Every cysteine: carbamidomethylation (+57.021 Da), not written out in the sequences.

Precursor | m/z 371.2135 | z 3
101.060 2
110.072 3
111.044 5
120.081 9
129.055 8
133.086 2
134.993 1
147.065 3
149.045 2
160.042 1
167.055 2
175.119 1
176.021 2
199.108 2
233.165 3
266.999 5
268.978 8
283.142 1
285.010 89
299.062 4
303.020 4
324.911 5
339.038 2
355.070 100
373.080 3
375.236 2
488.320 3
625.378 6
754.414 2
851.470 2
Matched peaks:
* 120.081 = imm F
* 625.378 = y5
* 233.165 = a2
* 488.320 = y4
* 110.072 = imm H
* 375.236 = y3
* 851.470 = y7
* 754.414 = y6
* 175.119 = y1
Sequences that fit:
- LFPEHLTVR: fairly high, 90%
PTMs: none | Molecular formula: C52H82N14O13 | Error: +0.1 ppm | Share of listed intensity explained: 11%

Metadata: The digestion used trypsin. For these measurements the instrument was Orbitrap Fusion. The peak lists were processed by MaxQuant, which moves fragments of known charge to their 1+ m/z.